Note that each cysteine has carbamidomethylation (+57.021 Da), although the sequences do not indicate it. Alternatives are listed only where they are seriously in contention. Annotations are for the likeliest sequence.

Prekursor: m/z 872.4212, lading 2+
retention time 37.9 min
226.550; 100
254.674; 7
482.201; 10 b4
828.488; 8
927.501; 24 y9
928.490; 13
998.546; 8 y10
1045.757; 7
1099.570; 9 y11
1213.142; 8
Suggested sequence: [Acetyl]-STNHYTAPPPAYTGPK
P(correct): 90%
Not ruled out: none in contention
Formula: C79H114N20O25 | Monoisotopic mass: 1742.8264 Da | Matched intensity: 26% | Backbone bonds with an ion: 4 of 15 | Protein match: Uncharacterized protein (FOMPIDRAFT_1113233, S8EHB1)

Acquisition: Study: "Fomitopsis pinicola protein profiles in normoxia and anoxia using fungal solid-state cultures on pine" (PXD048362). The sample was sourced from Fomitopsis pinicola. Digestion was done with trypsin. MS/MS acquired on Orbitrap Exploris 480.